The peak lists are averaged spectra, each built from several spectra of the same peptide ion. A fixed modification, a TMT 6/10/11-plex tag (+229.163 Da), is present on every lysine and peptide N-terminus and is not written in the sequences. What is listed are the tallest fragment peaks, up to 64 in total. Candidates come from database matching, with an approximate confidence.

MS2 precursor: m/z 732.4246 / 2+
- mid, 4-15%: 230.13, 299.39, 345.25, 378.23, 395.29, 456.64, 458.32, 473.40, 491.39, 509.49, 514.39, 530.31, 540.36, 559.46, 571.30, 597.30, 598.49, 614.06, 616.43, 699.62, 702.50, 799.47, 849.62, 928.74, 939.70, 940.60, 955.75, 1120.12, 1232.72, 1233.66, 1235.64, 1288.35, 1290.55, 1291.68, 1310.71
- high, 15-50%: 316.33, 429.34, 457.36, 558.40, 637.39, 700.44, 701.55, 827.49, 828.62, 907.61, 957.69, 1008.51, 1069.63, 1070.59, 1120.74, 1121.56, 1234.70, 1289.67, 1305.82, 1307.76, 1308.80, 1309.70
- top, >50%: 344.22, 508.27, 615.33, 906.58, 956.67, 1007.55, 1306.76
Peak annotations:
| m/z | ion |
|---|---|
| 395.29 | y3+ +YGR |
| 508.27 | y4+ +L |
| 637.39 | y5+ +E |
| 849.62 | y7+ +LV |
| 906.58 | y8+ +G |
| 1007.55 | y9+ +T |
| 1120.74 | y10+ +L |
| 344.22 | b1+ +N |
| 457.36 | b2+ +L |
| 558.40 | b3+ +T |
| 615.33 | b4+ +G |
| 827.49 | b6+ +LV |
| 956.67 | b7+ +E |
| 1069.63 | b8+ +L |
| 1232.72 | b9+ +Y |
| 1289.67 | b10+ +G |
| 378.23 | y3-NH3+ |
| 491.39 | y4-NH3+ |
| 540.36 | b3-H2O+ |
| 597.30 | b4-H2O+ |
| 316.33 | a1+ |
| 429.34 | a2+ |
| 530.31 | a3+ |
| 799.47 | a6+ |
| 458.32 | b2+ isotope |
| 559.46 | b3+ isotope |
| 616.43 | b4+ isotope |
| 828.62 | b6+ isotope |
| 907.61 | y8+ isotope |
| 957.69 | b7+ isotope |
| 1008.51 | y9+ isotope |
| 1070.59 | b8+ isotope |
| 1121.56 | y10+ isotope |
| 1233.66 | b9+ isotope |
| 1290.55 | b10+ isotope |
Call: NLTGLVELYGR 99%
Chemical formula: C63[13C]4H111N16[15N]O19
Calculated mass: 1462.8347 Da
Explained intensity: 69%
Cleavages seen: 9 of 10
Protein match: Sucrose synthase 2 (SUS1, P49036)
Position in protein: 589-599
Order not shown by the fragments: L5-V6

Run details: Organism: Zea mays. Fragmentation = CID. Low-resolution MS/MS; allow 0.5 m/z on fragment masses.